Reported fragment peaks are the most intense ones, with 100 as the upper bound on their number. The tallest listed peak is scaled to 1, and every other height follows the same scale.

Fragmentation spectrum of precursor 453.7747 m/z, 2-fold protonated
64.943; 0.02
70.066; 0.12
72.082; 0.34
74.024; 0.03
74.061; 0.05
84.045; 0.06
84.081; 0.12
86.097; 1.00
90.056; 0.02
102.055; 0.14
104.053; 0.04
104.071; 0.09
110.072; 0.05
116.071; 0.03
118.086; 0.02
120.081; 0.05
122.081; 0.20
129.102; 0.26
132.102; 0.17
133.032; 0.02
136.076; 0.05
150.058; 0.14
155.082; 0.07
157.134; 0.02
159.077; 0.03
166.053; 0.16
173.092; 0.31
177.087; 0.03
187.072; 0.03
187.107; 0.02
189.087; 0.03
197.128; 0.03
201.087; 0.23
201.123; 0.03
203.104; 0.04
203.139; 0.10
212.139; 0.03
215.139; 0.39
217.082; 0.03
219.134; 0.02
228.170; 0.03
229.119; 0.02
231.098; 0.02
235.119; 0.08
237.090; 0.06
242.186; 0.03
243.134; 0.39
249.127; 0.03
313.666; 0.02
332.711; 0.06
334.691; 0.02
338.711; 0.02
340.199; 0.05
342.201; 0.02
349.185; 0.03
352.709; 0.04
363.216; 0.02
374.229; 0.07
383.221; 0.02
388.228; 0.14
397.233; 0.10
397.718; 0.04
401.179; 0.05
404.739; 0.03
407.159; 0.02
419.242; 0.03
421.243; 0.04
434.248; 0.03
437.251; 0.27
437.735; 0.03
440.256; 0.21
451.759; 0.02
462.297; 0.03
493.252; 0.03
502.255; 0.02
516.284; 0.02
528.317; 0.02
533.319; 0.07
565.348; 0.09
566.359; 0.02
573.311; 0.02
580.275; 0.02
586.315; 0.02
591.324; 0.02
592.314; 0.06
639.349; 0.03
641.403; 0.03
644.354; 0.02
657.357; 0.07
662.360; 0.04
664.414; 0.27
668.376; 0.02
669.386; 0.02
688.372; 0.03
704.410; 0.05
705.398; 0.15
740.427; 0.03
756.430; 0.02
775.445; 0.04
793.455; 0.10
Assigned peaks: 70.066 (P immonium) | 72.082 (V immonium) | 84.045 (E-H2O immonium) | 84.081 (K-NH3 immonium) | 86.097 (L/I immonium) | 102.055 (E immonium) | 110.072 (H immonium) | 132.102 (y1) | 201.123 (internal-EV-CO) | 203.139 (y2) | 215.139 (a2) | 228.170 (internal-VK) | 229.119 (internal-EV) | 235.119 (internal-PH) | 243.134 (b2) | 332.711 (y6(2+)) | 340.199 (y3) | 342.201 (b3) | 352.709 (b6(2+)) | 363.216 (internal-KPH) | 388.228 (b7(2+)) | 397.233 (y7(2+)) | 419.242 (y4-H2O) | 437.251 (y4) | 565.348 (y5) | 664.414 (y6) | 704.410 (b6) | 775.445 (b7) | 793.455 (y7)
Hits: {"LEVKPHAL": "99%"}
Elemental formula: C42H71N11O11; Mass error: +1.5 ppm; Matched intensity: 54%; Cleavages seen: 7 of 7; Species: Homo sapiens; Observed mass: 905.535 Da; Order taken from the database: none

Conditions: Sample species: Homo sapiens. Experimental condition: strain: HMy2.C1R transfected with HLA-B*40:02; material: B lymphoblastoid cells; extract: HLA class I-bound peptides (W6/32 immunoaffinity, acid elution). Keep in mind that nobody digested this sample with a protease before measuring it. Precursors were fragmented using HCD; instrument: Q Exactive.